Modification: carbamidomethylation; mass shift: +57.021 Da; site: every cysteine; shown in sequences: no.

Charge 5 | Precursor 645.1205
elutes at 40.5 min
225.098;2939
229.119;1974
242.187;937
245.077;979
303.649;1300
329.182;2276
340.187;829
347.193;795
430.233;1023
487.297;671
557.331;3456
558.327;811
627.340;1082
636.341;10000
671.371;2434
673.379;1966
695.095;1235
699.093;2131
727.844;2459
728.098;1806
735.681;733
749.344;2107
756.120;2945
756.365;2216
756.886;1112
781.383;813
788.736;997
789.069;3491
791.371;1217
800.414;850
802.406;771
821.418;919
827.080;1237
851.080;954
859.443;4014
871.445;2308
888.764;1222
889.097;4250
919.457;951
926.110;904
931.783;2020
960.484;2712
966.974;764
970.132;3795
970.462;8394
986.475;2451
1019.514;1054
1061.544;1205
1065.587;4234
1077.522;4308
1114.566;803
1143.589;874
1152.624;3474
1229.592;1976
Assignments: y3 +EAK (347.193); y5 +PL (557.331); y6 +N (671.371); y7 +E (800.414); y8 +A (871.445); y9 +D (986.475); y10 +K (1114.566); y11 +D (1229.592); y14²⁺ +ALV (756.886); y15²⁺ +E (821.418); y18²⁺ +PGH (966.974); y21³⁺ +FRQ (788.736); y22³⁺ +D (827.080); y24³⁺ +NA (888.764); y25³⁺ +E (931.783); y26³⁺ +D (970.132); b23³⁺ (851.080); b24³⁺ +N (889.097); y3-H2O (329.182); internal PLE (340.187); y26³⁺ isotope (970.462)
Call: VTLDENADFRQPGHEALVDKDAENPLEAK
Estimated confidence: 99%
Runners-up: -
Mods: none | Molecular formula: C138H217N39O50 | Explained intensity: 39% | Bond coverage: 16 of 28 | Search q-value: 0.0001 | From protein: Succinate--CoA ligase [ADP-forming] subunit beta (sucC, A0A9R0NRH5) | Species: Amycolatopsis mediterranei | Neutral mass: 3220.566 Da | Order not shown by the fragments: V1-L3, N6-A7, F9-Q11, P12-H14, A16-V18, P25-L26, E27-K29

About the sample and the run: Source organism: Amycolatopsis mediterranei S699. Conditions of this sample: material: cells. Digestion of the proteins employed trypsin. What were the spectra measured on? Q Exactive.